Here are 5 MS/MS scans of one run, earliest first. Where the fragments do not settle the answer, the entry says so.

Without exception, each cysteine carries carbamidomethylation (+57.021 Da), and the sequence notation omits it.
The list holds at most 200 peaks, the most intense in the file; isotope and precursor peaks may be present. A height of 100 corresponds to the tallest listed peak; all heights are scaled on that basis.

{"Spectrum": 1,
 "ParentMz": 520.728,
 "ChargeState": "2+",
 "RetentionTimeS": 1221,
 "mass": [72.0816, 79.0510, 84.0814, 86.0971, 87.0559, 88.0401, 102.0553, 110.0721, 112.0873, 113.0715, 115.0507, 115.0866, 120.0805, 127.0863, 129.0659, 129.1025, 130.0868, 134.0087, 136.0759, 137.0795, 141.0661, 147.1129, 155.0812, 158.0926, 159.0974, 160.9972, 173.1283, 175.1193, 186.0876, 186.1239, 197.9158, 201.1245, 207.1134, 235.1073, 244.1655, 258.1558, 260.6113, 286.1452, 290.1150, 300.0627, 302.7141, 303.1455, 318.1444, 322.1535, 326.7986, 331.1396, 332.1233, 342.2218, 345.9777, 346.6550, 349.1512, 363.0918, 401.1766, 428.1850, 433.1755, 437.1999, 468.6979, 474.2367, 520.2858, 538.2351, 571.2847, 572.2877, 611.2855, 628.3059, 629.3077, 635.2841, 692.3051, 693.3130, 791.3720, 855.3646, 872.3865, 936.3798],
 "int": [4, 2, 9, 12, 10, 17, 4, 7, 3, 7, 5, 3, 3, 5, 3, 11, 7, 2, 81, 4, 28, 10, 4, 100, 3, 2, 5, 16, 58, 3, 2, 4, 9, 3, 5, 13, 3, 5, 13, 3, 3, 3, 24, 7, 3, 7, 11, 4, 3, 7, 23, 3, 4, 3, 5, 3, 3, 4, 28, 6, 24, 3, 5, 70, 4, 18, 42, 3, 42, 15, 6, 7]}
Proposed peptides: unidentified

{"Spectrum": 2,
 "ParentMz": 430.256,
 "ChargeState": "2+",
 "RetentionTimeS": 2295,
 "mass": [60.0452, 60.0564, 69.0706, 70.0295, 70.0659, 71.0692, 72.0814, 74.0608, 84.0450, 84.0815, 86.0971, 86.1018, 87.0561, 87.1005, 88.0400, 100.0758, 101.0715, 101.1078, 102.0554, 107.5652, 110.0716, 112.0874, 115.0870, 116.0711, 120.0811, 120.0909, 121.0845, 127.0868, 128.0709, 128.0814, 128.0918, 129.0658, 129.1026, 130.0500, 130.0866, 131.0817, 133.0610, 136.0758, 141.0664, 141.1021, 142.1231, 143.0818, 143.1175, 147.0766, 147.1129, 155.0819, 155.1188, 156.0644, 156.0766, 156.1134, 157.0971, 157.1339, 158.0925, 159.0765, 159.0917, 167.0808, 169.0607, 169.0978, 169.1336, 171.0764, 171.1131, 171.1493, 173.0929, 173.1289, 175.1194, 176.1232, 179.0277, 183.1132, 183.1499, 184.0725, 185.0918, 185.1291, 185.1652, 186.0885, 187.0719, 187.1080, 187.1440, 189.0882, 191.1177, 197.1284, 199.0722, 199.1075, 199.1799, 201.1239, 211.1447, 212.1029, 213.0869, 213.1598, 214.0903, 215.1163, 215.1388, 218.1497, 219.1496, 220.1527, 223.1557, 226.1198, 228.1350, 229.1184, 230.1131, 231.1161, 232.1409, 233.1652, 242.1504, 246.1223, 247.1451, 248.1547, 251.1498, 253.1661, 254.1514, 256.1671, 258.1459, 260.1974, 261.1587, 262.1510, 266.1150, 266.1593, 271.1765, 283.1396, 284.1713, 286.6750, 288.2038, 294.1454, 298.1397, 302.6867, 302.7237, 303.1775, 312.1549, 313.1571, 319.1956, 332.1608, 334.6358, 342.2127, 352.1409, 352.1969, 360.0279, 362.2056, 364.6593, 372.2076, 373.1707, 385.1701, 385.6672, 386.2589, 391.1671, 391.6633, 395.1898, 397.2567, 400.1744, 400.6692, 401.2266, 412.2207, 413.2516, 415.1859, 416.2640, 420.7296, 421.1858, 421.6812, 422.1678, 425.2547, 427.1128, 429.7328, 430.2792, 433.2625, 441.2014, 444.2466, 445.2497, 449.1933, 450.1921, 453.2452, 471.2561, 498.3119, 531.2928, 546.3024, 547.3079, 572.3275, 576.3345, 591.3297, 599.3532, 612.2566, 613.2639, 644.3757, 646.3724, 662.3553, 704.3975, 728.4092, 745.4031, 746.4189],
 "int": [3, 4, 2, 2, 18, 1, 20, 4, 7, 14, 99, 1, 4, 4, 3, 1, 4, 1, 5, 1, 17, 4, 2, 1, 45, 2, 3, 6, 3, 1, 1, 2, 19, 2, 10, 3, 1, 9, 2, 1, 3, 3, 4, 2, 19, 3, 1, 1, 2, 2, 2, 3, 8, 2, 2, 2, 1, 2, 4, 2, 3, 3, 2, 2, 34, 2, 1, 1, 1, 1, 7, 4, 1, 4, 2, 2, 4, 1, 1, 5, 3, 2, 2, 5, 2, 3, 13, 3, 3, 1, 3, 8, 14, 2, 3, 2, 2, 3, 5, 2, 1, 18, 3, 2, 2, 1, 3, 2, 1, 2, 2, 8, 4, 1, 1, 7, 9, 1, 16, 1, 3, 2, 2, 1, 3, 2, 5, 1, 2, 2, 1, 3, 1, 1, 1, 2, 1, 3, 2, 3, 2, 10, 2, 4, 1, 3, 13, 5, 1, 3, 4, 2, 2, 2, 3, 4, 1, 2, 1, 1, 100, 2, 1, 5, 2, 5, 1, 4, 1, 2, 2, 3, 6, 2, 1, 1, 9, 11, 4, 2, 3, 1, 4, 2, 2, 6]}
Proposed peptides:
* IFTTIHK (prob. 90%)
Peak identities:
147.1129 → y1
284.1713 → y2
397.2567 → y3
599.3532 → y5
746.4189 → y6
261.1587 → b2
362.2056 → b3
576.3345 → b5
129.1026 → y1-H2O
130.0866 → y1-NH3
266.1593 → y2-H2O
728.4092 → y6-H2O
233.1652 → a2
352.1969 → int(TIH)
453.2452 → int(TTIH)
74.0608 → immonium T
84.0815 → immonium K-NH3
86.0971 → immonium L/I
101.1078 → immonium K
110.0716 → immonium H
120.0811 → immonium F
87.1005 → immonium L/I M+1
121.0845 → immonium F M+1

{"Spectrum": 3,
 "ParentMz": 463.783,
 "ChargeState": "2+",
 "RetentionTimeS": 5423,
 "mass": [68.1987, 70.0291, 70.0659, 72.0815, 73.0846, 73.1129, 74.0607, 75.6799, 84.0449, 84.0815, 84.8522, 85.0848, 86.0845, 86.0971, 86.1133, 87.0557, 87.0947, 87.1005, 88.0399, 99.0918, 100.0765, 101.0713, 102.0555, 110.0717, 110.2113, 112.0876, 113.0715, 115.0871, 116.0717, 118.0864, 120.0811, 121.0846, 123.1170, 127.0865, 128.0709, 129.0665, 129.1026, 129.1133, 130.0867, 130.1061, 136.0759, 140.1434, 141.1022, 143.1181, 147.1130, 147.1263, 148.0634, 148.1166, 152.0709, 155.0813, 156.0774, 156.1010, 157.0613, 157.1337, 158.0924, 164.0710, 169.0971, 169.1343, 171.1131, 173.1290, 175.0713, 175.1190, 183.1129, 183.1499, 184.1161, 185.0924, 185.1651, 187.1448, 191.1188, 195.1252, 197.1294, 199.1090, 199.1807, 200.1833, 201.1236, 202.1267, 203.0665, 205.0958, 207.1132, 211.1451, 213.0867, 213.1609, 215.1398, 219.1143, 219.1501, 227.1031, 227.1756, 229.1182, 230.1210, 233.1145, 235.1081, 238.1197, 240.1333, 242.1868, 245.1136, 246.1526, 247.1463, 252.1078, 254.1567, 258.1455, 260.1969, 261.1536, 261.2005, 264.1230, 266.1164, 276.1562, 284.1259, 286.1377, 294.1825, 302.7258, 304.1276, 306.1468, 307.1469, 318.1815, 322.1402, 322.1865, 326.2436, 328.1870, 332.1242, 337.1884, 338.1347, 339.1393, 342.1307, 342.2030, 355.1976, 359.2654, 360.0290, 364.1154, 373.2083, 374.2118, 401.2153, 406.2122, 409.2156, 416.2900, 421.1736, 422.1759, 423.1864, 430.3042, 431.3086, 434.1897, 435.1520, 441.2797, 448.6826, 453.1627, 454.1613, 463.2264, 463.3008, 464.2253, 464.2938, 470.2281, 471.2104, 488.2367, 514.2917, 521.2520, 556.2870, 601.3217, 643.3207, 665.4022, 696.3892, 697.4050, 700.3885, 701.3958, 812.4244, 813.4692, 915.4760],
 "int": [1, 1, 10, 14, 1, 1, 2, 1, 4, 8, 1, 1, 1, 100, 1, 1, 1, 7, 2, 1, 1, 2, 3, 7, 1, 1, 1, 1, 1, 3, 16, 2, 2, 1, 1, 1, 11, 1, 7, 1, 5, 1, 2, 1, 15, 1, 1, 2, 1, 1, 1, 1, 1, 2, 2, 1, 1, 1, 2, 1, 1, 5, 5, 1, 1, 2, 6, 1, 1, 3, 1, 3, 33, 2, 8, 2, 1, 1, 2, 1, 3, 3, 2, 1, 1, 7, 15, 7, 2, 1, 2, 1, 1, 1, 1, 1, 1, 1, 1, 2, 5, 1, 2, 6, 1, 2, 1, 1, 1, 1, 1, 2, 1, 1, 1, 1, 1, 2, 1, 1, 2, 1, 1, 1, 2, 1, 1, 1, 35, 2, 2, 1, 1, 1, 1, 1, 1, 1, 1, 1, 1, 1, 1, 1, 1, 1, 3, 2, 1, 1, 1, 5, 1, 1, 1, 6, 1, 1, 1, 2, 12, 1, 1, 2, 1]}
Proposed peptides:
* LLVLDPEK (prob. 99%)
Peak identities:
147.1130 → y1
276.1562 → y2
373.2083 → y3
488.2367 → y4
601.3217 → y5
700.3885 → y6
813.4692 → y7
227.1756 → b2
326.2436 → b3
129.1026 → y1-H2O
130.0867 → y1-NH3
258.1455 → y2-H2O
355.1976 → y3-H2O
470.2281 → y4-H2O
471.2104 → y4-NH3
199.1807 → a2
185.0924 → int(DP-CO)
185.1651 → int(LV-CO)
199.1090 → int(PE-CO)
201.1236 → int(LD-CO)
213.0867 → int(DP)
213.1609 → int(LV)
227.1031 → int(PE)
229.1182 → int(LD)
328.1870 → int(VLD)
342.1307 → int(DPE)
70.0659 → immonium P
72.0815 → immonium V
84.0449 → immonium E-H2O
84.0815 → immonium K-NH3
86.0971 → immonium L/I
88.0399 → immonium D
102.0555 → immonium E
73.0846 → immonium V M+1
85.0848 → immonium K-NH3 M+1
130.1061 → y1-H2O M+1
148.1166 → y1 M+1
200.1833 → a2 M+1
202.1267 → int(LD-CO) M+1
230.1210 → int(LD) M+1
374.2118 → y3 M+1
701.3958 → y6 M+1

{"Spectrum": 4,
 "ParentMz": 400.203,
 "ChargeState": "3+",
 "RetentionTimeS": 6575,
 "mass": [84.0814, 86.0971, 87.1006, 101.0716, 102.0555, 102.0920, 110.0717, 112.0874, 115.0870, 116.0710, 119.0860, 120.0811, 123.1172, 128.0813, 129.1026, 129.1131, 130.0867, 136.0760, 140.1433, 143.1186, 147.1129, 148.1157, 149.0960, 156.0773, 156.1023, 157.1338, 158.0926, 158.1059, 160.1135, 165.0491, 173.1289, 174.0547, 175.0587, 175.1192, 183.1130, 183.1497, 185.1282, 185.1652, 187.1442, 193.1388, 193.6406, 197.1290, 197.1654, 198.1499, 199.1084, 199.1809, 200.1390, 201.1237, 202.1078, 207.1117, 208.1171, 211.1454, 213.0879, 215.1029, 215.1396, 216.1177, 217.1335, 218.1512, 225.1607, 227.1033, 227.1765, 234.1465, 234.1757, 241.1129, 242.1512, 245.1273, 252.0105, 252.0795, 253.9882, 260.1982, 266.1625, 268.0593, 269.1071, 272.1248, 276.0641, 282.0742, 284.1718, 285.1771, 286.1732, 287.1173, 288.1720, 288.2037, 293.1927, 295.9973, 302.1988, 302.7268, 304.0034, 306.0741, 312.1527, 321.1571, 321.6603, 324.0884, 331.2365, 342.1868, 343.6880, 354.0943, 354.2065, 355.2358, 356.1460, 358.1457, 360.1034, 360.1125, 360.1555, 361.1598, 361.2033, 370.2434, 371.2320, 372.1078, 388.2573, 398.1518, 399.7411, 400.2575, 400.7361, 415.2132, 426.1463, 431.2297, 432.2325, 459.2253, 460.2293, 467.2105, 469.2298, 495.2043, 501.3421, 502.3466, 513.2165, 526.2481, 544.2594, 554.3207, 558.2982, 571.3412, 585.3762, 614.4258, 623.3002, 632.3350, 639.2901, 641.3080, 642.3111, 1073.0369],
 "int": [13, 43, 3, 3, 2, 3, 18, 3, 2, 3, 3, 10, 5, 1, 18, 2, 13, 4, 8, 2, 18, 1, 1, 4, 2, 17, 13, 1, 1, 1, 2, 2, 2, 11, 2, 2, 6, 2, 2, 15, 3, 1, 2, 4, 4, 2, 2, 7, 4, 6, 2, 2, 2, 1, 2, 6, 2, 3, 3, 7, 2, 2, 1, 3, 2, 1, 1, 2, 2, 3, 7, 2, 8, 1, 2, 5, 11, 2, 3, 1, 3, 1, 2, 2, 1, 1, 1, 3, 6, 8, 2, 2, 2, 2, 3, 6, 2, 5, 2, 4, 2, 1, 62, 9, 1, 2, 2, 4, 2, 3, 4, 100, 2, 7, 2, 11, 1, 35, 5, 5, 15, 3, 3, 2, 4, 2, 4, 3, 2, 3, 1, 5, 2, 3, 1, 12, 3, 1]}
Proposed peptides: unknown

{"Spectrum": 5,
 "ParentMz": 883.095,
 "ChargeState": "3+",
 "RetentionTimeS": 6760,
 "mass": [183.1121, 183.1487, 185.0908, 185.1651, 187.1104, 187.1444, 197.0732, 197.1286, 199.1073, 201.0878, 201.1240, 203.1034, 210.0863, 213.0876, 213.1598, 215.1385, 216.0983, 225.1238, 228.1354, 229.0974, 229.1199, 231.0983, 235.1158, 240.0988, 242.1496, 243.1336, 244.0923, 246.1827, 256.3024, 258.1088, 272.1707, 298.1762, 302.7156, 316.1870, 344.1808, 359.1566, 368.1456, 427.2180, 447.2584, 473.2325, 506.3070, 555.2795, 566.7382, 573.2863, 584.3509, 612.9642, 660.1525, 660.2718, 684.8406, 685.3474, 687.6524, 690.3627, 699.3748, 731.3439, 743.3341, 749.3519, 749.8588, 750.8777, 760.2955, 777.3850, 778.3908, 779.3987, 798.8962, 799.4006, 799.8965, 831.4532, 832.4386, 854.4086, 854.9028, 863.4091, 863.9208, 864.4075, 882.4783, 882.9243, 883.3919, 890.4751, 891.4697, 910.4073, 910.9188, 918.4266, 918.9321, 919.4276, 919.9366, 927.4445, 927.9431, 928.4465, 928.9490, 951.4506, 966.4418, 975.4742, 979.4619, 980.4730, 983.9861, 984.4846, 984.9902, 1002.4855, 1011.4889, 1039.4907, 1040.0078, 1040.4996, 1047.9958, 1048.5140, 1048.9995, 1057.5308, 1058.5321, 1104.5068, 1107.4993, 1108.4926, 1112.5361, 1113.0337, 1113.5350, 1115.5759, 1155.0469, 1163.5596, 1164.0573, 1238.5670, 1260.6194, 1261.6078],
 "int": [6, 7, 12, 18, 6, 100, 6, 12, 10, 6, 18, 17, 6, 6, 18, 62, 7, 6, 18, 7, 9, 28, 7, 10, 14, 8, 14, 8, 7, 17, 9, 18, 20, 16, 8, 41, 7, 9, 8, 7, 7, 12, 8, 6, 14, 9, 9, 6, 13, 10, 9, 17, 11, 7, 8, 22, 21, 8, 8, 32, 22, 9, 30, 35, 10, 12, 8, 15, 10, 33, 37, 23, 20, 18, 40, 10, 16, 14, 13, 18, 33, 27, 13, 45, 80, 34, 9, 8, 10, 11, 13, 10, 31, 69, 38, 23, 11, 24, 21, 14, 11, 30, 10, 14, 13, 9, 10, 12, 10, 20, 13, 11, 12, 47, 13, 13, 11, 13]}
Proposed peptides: unassigned

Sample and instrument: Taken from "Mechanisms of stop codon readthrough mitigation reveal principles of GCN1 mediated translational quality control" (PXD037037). Species listed for the study: Caenorhabditis elegans and Homo sapiens. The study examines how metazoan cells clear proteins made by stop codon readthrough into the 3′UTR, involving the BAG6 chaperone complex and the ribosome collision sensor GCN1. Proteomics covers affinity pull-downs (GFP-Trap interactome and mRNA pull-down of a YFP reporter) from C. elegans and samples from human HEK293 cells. Digestion enzyme: trypsin. Peptides were fragmented with HCD and the spectra were recorded on Q Exactive HF.